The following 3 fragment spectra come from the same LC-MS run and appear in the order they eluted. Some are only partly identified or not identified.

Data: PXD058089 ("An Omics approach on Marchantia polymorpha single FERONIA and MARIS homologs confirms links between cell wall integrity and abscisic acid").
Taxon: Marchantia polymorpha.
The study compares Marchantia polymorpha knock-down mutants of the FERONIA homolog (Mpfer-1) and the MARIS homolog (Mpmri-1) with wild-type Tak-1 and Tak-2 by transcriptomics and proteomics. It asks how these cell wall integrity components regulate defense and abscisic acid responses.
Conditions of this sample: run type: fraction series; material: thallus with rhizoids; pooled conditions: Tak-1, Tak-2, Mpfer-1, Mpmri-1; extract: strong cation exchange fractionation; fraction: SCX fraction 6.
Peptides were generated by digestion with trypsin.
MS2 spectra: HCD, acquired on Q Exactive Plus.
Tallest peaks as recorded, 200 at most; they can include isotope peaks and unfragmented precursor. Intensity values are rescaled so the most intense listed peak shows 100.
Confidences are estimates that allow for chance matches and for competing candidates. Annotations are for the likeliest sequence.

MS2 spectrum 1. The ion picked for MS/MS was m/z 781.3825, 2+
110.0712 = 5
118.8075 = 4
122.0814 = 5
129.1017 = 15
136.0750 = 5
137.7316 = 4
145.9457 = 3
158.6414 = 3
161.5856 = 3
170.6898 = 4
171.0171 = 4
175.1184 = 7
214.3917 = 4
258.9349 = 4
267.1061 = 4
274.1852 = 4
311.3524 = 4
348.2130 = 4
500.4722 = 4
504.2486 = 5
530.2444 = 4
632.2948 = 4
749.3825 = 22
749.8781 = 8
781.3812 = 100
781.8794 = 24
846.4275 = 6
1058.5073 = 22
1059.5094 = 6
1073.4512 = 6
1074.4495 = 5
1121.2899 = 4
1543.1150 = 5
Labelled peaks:
175.12,y1
274.19,y2
632.29,y5
846.43,y7
1058.51,y9
504.25,b4
749.38,p-CH4SO^2+
781.38,p^2+
749.88,p-CH4SO^2+ 13C
781.88,p^2+ 13C
1059.51,y9 13C
Interpretation: KVM[Oxidation]EPDTINEN[Deamidated]VR 60%; KVM[Oxidation]EPDTIN[Deamidated]ENVR 25%

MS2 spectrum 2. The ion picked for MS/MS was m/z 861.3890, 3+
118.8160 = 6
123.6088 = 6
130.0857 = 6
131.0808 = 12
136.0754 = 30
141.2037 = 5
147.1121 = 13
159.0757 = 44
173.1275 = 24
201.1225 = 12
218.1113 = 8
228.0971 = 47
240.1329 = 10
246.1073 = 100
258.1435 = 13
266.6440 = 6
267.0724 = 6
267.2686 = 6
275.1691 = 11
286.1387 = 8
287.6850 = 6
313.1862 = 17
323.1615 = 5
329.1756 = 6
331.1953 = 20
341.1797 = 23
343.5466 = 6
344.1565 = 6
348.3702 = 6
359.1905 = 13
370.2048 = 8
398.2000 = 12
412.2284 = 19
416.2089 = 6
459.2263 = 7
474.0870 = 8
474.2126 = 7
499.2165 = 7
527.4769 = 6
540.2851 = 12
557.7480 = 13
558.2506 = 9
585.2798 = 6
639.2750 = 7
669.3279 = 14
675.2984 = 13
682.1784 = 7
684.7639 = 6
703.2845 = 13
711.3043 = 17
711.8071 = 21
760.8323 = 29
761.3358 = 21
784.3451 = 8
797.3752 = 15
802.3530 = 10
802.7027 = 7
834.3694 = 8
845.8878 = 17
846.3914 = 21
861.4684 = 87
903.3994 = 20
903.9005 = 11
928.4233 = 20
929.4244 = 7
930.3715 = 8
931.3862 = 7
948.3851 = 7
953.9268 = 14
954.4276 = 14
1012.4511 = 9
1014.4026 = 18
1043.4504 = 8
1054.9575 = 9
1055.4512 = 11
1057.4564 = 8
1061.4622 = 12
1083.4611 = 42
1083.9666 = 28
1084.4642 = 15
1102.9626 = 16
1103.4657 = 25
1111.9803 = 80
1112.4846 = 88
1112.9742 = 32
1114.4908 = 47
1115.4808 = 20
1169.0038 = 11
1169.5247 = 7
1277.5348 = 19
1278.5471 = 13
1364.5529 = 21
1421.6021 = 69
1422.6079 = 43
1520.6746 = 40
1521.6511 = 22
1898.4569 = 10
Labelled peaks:
147.11,y1
275.17,y2
412.23,y3
540.29,y4
669.33,y5
797.38,y6
928.42,y7
1057.46,y8
1114.49,y9
557.75,y9^2+
1277.53,y10
639.28,y10^2+
1421.60,y12
711.30,y12^2+
1520.67,y13
760.83,y13^2+
845.89,y15^2+
903.40,y16^2+
953.93,y17^2+
1054.96,y19^2+
1083.46,y20^2+
1111.98,y21^2+
159.08,b2
246.11,b3
359.19,b4
416.21,b5
675.30,b8
948.39,b11
1061.46,b12
130.09,y1-NH3
258.14,y2-NH3
1102.96,y21-H2O^2+
1103.47,y21-NH3^2+
228.10,b3-H2O
341.18,b4-H2O
398.20,b5-H2O
930.37,b11-H2O
1043.45,b12-H2O
131.08,a2
218.11,a3
331.20,a4
173.13,int(SL-CO)
201.12,int(SL)
286.14,int(DGI)
136.08,imm Y
558.25,y9^2+ 13C
711.81,y12^2+ 13C
761.34,y13^2+ 13C
846.39,y15^2+ 13C
903.90,y16^2+ 13C
929.42,y7 13C
954.43,y17^2+ 13C
1055.45,y19^2+ 13C
1083.97,y20^2+ 13C
1084.46,y20^2+ 13C2
1112.48,y21^2+ 13C
1278.55,y10 13C
1422.61,y12 13C
Interpretation: TGSLGGSDTDGIVGSYGEMQEQHQK selected as M+1 99%

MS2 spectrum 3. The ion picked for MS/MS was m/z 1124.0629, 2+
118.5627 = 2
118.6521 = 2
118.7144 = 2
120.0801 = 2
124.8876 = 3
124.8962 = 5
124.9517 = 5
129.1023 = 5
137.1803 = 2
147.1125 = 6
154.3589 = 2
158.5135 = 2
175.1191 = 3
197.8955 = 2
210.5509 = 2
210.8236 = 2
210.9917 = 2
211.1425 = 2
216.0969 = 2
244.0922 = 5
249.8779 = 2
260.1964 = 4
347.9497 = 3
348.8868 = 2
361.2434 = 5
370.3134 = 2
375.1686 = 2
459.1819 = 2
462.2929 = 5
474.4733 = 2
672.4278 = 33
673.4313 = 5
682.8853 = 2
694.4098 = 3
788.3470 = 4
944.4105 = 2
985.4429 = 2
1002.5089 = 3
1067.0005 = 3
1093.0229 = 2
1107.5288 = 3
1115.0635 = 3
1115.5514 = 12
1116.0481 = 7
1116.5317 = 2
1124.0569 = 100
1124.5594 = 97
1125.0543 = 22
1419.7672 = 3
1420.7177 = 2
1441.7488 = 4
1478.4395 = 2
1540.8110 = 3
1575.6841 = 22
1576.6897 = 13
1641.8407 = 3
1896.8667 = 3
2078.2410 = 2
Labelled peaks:
147.11,y1
260.20,y2
361.24,y3
462.29,y4
672.43,y6
1441.75,y13
1540.81,y14
1002.51,y18^2+
244.09,b2
459.18,b4
1575.68,b14
129.10,y1-H2O
788.35,b7-H2O
216.10,a2
1115.06,p-H2O^2+
1115.55,p-NH3^2+
1124.06,p^2+
211.14,int(PL)
120.08,imm F
673.43,y6 13C
1116.05,p-NH3^2+ 13C
1124.56,p^2+ 13C
1125.05,p^2+ 13C2
1576.69,b14 13C
Interpretation: NENTFTVGGLYELDPLTTLK and a sodium ion in place of a proton (+21.982 Da), position not fixed by the fragments 90%